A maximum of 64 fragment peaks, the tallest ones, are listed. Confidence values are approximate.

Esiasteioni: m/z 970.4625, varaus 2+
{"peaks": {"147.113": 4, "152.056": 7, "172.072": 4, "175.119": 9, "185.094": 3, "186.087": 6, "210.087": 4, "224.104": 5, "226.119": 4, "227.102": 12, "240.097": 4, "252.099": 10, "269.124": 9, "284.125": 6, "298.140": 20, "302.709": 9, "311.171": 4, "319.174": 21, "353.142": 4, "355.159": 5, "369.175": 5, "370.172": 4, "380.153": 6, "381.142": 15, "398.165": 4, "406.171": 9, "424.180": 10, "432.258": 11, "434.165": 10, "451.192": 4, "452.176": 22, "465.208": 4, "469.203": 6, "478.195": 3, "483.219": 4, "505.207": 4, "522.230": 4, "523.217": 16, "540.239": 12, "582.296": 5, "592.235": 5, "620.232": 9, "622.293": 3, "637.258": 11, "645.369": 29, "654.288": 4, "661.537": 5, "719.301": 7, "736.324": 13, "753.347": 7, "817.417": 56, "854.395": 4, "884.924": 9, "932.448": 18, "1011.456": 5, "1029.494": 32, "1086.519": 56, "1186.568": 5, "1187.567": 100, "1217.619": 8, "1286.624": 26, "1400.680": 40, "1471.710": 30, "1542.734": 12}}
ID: NGPEAANVTGPN[Deamidated]GDNVIGSR
Chance of being right: 0.99
Lower-ranked matches: none
PTMs: deamidation on N12 | Monoisotopic mass: 1938.9031 Da | Mass error: +3.8 ppm | Bond coverage: 15 of 19 | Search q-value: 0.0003 | Protein: CSD domain-containing protein (cey-2, P91306) | Order taken from the database: N1-G2, G13-D14, N15-V16, G18-S19
Fragment matches: 1187.567 is y12+ | 817.417 is y8+ | 1086.519 is y11+ | 1400.680 is y14+ | 1029.494 is y10+ | 1471.710 is y15+ | 645.369 is y6+ | 1286.624 is y13+ | 452.176 is b5-NH3+ | 319.174 is y3+ | 298.140 is int. PEA | 932.448 is y9+ | 523.217 is b6-NH3+ | 381.142 is b4-NH3+ | 736.324 is b8-NH3+ | 227.102 is int. PE | 1542.734 is y16+ | 540.239 is b6+ | 432.258 is y4+ | 637.258 is b7-NH3+ | 252.099 is b3-NH3+ | 175.119 is y1+ | 884.924 is y18++ | 269.124 is b3+ | 753.347 is b8+ | 469.203 is b5+ | 380.153 is b4-H2O+ | 284.125 is int. GPE | 186.087 is int. AN | 369.175 is int. PEAA | 355.159 is int. GPEA | 522.230 is b6-H2O+ | 483.219 is int. PEAAN | 370.172 is a4+ | 654.288 is b7+ | 854.395 is b9+ | 398.165 is b4+ | 451.192 is b5-H2O+ | 172.072 is b2+

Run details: Organisms in this study: Caenorhabditis elegans and Homo sapiens. For digestion, trypsin was used. Instrument: Q Exactive HF (fragmentation by HCD).